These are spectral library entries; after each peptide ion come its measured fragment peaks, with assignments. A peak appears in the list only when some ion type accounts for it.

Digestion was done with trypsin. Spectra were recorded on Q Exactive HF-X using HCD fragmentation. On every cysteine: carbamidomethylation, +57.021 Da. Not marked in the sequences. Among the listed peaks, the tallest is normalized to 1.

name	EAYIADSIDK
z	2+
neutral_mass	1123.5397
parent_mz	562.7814
101.109 ... 0.058 (K immonium)
102.057 ... 0.044 (a_1)
129.104 ... 1.000 (y_1-H2O)
130.088 ... 0.190 (y_1-NH3)
136.078 ... 0.433 (Y immonium)
147.115 ... 0.362 (y_1)
173.094 ... 0.121 (a_2)
183.079 ... 0.046 (b_2-H2O)
201.090 ... 0.100 (b_2)
262.143 ... 0.095 (y_2)
346.143 ... 0.051 (b_3-H2O)
364.154 ... 0.046 (b_3)
375.230 ... 0.031 (y_3)
462.264 ... 0.087 (y_4)
577.292 ... 0.119 (y_5)
648.329 ... 0.452 (y_6)
761.414 ... 0.170 (y_7)
924.481 ... 0.096 (y_8)
$$$$
ID confidence: 90%

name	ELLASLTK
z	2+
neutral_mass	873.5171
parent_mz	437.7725
102.057 ... 0.082 (a_1)
129.104 ... 0.221 (y_1-H2O)
130.088 ... 0.077 (y_1-NH3)
147.115 ... 0.229 (y_1)
157.136 ... 0.139 (internal LA-CO)
173.131 ... 0.060 (internal SL-CO)
185.131 ... 0.151 (internal LA)
199.183 ... 0.164 (internal LL-CO)
201.127 ... 0.080 (internal SL)
215.142 ... 0.794 (a_2)
225.126 ... 0.142 (b_2-H2O)
227.179 ... 0.084 (internal LL)
230.153 ... 0.089 (y_2-H2O)
243.137 ... 0.242 (b_2)
248.164 ... 0.379 (y_2)
254.153 ... 0.097 (internal LAS-H2O)
272.164 ... 0.069 (internal LAS)
302.175 ... 0.034 (internal SLT)
316.706 ... 0.091 (y_6²⁺)
338.212 ... 0.261 (b_3-H2O)
356.221 ... 0.034 (b_3)
361.249 ... 0.128 (y_3)
373.213 ... 0.068 (internal ASLT)
409.248 ... 0.034 (b_4-H2O)
430.270 ... 0.042 (y_4-H2O)
448.282 ... 0.595 (y_4)
519.321 ... 1.000 (y_5)
614.398 ... 0.045 (y_6-H2O)
632.406 ... 0.627 (y_6)
$$$$
ID confidence: 99%